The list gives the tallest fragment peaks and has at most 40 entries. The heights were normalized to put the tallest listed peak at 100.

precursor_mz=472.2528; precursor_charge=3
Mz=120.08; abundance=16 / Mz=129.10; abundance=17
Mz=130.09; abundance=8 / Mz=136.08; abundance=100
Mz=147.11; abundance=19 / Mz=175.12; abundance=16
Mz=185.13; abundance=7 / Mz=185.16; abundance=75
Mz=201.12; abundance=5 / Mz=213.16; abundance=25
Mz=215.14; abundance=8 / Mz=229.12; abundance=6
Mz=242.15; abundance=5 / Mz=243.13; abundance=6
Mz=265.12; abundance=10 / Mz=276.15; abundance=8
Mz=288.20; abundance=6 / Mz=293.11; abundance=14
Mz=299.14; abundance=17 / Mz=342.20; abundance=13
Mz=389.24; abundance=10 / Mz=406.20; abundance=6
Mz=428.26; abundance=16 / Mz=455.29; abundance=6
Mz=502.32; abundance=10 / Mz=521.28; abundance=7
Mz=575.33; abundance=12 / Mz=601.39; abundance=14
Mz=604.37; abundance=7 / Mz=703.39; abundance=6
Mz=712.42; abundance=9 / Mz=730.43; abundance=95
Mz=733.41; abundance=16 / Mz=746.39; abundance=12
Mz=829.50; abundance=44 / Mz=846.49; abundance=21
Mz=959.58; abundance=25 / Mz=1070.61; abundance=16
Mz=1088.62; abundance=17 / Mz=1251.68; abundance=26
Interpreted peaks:
- 147.11: y_1 +K
- 604.37: y_5
- 733.41: y_6 +E
- 846.49: y_7 +L
- 959.58: y_8 +L
- 1088.62: y_9 +E
- 1251.68: y_10 +Y
- 129.10: y_1-H2O
- 130.09: y_1-NH3
- 1070.61: y_9-H2O
- 299.14: a_2
- 406.20: internal-YEL
- 136.08: Y immonium
Peptide candidates:
#1 YYELLEKDTLK (confidence 0.99)
Mods: none
Chemical formula: C66H103N13O21
Monoisotopic mass: 1413.7391 Da
Precursor error: -1.8 ppm
Residues whose order the peaks leave open: K7-L10

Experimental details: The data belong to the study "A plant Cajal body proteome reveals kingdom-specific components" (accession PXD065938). Source species: Nicotiana benthamiana. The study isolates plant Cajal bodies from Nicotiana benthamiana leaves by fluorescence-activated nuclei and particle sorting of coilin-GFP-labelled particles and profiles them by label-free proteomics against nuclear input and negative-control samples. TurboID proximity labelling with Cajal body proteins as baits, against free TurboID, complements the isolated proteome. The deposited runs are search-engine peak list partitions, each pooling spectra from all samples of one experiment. Sample details: material: leaf nuclear fractions and isolated Cajal bodies; extract: fluorescence-activated sorted nuclei and particles, crosslink reversed; method: label-free, Orbitrap Exploris 480, top20 HCD; pooled peak list. Digestion: trypsin. Fragment peaks have been charge-reduced to 1+ wherever their charge could be determined.